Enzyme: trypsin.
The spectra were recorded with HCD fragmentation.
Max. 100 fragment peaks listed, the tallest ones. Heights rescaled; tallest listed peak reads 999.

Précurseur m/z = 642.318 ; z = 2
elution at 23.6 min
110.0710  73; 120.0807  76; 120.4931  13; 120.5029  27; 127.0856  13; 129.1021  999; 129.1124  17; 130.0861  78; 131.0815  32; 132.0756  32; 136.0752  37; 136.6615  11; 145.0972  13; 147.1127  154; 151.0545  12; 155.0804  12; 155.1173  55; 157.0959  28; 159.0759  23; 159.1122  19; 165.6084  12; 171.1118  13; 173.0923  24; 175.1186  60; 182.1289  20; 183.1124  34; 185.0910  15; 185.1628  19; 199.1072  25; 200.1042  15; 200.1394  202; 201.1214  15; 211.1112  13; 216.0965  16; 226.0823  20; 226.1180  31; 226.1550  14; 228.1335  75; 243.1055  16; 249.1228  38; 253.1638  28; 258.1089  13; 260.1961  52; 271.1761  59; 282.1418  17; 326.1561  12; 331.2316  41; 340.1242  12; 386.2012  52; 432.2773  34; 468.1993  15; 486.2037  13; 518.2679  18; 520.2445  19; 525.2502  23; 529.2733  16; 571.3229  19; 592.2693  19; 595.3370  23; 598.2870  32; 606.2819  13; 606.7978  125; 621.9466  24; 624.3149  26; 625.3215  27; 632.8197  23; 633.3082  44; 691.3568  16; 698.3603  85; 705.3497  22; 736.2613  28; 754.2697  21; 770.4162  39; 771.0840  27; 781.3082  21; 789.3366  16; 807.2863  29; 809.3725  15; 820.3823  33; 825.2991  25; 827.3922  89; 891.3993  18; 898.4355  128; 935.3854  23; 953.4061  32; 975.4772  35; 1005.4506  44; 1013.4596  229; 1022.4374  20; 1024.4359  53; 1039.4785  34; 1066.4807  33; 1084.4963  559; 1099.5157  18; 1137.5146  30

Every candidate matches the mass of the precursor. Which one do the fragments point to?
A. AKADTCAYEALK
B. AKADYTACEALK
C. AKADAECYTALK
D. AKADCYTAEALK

Result: C, AKADAECYTALK. The b and y ions that match come to 13 for A, 13 for B, 17 for C and 13 for D.

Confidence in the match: almost certain, 99%
Matched peaks: 147.1127 y1, 260.1961 y2, 331.2316 y3, 432.2773 y4, 595.3370 y5, 698.3603 y6, 827.3922 y7, 898.4355 y8, 1013.4596 y9, 1084.4963 y10, 606.7978 y11(2+), 200.1394 b2, 271.1761 b3, 386.2012 b4, 953.4061 b9, 1024.4359 b10, 1137.5146 b11, 129.1021 y1-H2O, 130.0861 y1-NH3, 809.3725 y7-H2O, 1066.4807 y10-H2O, 598.2870 y11-NH3(2+), 182.1289 b2-H2O, 183.1124 b2-NH3, 253.1638 b3-H2O, 935.3854 b9-H2O, 468.1993 b9-H2O(2+), 633.3082 precursor-H2O(2+), 145.0972 internal TA-CO, 155.0804 internal TA-H2O, 173.0923 internal TA, 258.1089 internal ADA, 136.0752 Imm-Y